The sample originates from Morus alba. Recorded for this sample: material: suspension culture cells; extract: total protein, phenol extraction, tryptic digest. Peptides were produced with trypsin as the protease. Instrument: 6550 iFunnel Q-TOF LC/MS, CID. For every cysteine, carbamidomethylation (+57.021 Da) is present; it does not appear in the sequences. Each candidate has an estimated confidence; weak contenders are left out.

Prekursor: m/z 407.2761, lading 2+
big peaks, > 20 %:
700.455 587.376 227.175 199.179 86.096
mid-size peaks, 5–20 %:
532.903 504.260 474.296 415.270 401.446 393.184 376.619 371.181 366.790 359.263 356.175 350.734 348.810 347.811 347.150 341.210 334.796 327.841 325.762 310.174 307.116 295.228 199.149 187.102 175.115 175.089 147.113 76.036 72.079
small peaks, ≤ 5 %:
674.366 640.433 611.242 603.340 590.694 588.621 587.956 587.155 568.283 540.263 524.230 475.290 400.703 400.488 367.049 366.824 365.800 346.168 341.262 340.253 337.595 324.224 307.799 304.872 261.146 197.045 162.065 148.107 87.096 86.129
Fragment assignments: 147.113 [y1 +K], 359.263 [y3 +VL], 474.296 [y4 +D], 587.376 [y5 +L], 700.455 [y6 +L], 350.734 [y6²⁺], 227.175 [b2 +LL], 340.253 [b3 +L], 199.179 [a2], 72.079 [immonium V], 86.096 [immonium L/I]
Ranking:
#1 LLLDVLK, probability 0.90
Modifications: none | Chemical formula: C39H72N8O10 | Share of listed intensity explained: 57% | Cleavages seen: 5 of 6 | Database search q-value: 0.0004 | Precursor neutral mass: 812.538 Da | Order not fixed by the main ion series: V5-L6